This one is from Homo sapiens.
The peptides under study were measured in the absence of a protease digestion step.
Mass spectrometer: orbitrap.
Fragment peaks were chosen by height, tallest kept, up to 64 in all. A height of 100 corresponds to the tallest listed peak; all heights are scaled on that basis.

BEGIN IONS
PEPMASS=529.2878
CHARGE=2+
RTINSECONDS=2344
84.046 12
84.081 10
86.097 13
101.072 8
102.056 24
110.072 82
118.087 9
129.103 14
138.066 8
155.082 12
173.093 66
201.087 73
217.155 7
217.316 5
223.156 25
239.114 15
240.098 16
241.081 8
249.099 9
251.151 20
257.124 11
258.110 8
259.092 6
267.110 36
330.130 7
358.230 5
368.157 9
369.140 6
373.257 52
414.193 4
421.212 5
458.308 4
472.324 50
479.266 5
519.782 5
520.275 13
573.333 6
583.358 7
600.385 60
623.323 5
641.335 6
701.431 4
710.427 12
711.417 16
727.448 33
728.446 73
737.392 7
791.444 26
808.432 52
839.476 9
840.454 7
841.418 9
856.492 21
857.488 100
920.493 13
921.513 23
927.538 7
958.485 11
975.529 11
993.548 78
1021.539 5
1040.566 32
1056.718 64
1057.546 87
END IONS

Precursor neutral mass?
1056.561 Da, obtained as 2 × (m/z − 1.00728).

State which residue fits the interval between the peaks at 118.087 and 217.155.
The peaks are 99.068 apart, matching valine (V) with residue mass 99.068.

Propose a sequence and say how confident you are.
AEEQQVRVV
Confidence in the match: firm
Close rivals: none found

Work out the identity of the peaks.
857.49  y7+
728.45  y6+
201.09  b2+
173.09  a2+
600.39  y5+
373.26  y3+
472.32  y4+
102.06  immonium E
711.42  y6-NH3+
84.05  immonium E-H2O
839.48  y7-H2O+
841.42  b7+
118.09  y1+
101.07  immonium Q
840.45  y7-NH3+
330.13  b3+
583.36  y5-NH3+
217.16  y2+
421.21  b7++

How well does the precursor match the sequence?
The error is +4.4 ppm, given a calculated m/z of 529.2855.

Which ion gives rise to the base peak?
m/z 857.488 is y7+: the last 7 residues (EQQVRVV), charge 1+.